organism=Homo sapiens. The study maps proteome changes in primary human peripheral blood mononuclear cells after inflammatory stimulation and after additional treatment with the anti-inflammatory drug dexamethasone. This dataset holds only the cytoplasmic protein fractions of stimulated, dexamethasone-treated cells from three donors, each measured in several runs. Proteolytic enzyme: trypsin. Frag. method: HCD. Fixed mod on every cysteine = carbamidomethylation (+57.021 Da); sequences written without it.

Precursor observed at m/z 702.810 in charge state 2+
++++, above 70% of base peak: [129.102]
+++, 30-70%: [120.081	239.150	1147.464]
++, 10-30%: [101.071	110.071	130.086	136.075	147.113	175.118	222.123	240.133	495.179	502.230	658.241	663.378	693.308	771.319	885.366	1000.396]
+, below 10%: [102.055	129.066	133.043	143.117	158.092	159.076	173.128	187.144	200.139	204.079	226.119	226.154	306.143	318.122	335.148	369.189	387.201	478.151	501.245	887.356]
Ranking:
- QKFDNLYCCR via the M+1 peak	very likely
PTMs: only the fixed ones; Calculated monoisotopic mass: 1402.6122 Da; Intensity explained: 60%; Backbone bonds with an ion: 8 of 9; Residues the ladder does not order: Q1-K2
Peaks accounted for:
101.071: a1
120.081: F immonium
133.043: C(cam) immonium
136.075: Y immonium
158.092: y1-NH3
175.118: y1
239.150: b2-H2O
240.133: b2-NH3
318.122: y2-NH3
335.148: y2
387.201: b3-NH3
478.151: y3-NH3
495.179: y3
501.245: b4-H2O
502.230: b4-NH3
658.241: y4
693.308: precursor-H2O++
771.319: y5
885.366: y6
1000.396: y7
1147.464: y8